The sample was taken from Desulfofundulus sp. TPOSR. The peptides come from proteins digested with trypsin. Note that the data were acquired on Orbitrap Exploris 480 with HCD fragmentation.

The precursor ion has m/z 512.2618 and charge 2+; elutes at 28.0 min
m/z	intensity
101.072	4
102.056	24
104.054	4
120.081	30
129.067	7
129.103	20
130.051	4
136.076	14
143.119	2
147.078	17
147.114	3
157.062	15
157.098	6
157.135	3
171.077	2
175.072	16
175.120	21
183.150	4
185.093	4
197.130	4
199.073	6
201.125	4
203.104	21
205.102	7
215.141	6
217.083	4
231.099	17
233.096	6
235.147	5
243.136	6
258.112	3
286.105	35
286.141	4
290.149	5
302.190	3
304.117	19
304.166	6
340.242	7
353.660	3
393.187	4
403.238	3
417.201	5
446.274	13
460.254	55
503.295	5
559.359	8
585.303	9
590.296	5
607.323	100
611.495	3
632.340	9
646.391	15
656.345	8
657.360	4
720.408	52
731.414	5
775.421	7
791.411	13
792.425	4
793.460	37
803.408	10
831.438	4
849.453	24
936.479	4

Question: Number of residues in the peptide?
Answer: Its length is 9 residues.

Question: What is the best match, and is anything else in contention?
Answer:
- SSELFGLDR (firm, 99%)

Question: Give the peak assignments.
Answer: y_5 at 607.323 | y_4 at 460.254 | y_6 at 720.408 | b_3-H2O at 286.105 | imm(F) at 120.081 | imm(E) at 102.056 | y_7 at 849.453 | y_1 at 175.120 | b_3 at 304.117 | a_2 at 147.078 | b_2 at 175.072 | b_2-H2O at 157.062 | int. EL at 243.136 | int. SE-H2O at 199.073 | y_5++ at 304.166 | int. EL-CO at 215.141 | y_2 at 290.149 | b_4 at 417.201 | y_5-NH3 at 590.296 | int. SE at 217.083 | y_7-H2O at 831.438 | y_8 at 936.479 | int. GLD at 286.141 | y_3 at 403.238